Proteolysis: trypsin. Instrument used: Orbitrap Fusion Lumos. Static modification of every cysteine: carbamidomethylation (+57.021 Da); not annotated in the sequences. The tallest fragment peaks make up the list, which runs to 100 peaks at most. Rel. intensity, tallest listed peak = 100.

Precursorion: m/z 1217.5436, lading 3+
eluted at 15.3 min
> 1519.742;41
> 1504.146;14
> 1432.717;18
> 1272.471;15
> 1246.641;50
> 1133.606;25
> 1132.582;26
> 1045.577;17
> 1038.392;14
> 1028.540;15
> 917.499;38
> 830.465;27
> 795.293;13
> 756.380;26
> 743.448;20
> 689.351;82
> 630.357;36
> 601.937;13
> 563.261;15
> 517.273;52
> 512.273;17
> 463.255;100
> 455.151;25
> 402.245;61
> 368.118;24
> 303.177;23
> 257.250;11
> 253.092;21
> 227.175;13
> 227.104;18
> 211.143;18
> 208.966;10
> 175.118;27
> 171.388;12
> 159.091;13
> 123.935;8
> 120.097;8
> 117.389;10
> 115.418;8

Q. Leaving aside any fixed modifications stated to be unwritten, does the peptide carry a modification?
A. No reportable modification.

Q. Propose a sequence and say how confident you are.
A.
#1 DHDSPENGADSFESSDSLLQSWNSQSSLLDVQR, probability 99%

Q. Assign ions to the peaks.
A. 159.091 [imm W]; 175.118 [y1]; 227.104 [PE internal]; 227.175 [LL internal]; 253.092 [b2]; 303.177 [y2]; 368.118 [b3]; 402.245 [y3]; 455.151 [b4]; 517.273 [y4]; 630.357 [y5]; 743.448 [y6]; 795.293 [b7]; 830.465 [y7]; 917.499 [y8]; 1028.540 [y9-NH3]; 1045.577 [y9]; 1132.582 [y10]; 1246.641 [y11]; 1272.471 [b12]; 1432.717 [y12]; 1519.742 [y13]